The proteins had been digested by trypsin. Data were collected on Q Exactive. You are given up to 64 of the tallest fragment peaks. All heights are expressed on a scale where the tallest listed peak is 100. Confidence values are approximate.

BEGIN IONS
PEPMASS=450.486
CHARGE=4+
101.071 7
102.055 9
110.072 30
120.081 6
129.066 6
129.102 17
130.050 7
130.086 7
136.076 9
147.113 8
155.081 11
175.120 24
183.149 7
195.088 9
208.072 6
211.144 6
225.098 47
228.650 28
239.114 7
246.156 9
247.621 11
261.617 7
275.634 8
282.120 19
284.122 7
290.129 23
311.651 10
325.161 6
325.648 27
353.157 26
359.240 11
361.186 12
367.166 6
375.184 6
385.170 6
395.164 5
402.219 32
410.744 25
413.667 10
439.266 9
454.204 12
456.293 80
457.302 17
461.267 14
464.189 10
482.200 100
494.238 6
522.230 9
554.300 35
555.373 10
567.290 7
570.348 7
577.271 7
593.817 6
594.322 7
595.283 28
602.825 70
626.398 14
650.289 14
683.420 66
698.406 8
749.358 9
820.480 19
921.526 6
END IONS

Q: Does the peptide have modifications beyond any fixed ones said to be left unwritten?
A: Negative.

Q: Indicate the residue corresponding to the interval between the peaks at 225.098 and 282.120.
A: Delta = 57.022; match: glycine (G) (residue mass 57.021).

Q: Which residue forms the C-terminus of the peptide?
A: Residue: arginine (R).

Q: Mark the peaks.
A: 101.071 GA-CO internal, 102.055 imm E, 110.072 imm H, 129.066 GA internal, 155.081 PG internal, 175.120 y1, 183.149 LP-CO internal, 195.088 HG internal, 211.144 LP internal, 225.098 b2, 228.650 y4²⁺, 239.114 TH internal, 246.156 y2, 282.120 b3, 284.122 PGE internal, 325.161 a4, 353.157 b4, 359.240 y3, 375.184 b8²⁺, 385.170 PGET internal, 402.219 y12³⁺, 410.744 y8²⁺, 439.266 y4-NH3, 454.204 a5, 456.293 y4, 461.267 y9²⁺, 464.189 b5-H2O, 482.200 b5, 522.230 PGETH internal, 554.300 y11²⁺, 567.290 a6, 577.271 b6-H2O, 593.817 y12-H2O²⁺, 594.322 y12-H2O²⁺ iso1, 595.283 b6, 602.825 y12²⁺, 626.398 y6, 683.420 y7, 749.358 b8, 820.480 y8, 921.526 y9

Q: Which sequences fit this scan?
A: SHGAELPGETHGAVPLAR (99%)

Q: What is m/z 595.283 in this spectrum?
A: The ion at m/z 595.283 is b6, corresponding to the first 6 residues (SHGAEL), charge 1+.

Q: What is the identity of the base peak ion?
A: m/z: 482.200 | Ion: b5 | Description: the first 5 residues (SHGAE), charge 1+

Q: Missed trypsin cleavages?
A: It has none.

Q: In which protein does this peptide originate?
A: Chromosome partitioning protein, ATP-binding subunit (C7S16_5414, A0AAW9CNC7, Burkholderia thailandensis), residues 69 to 86.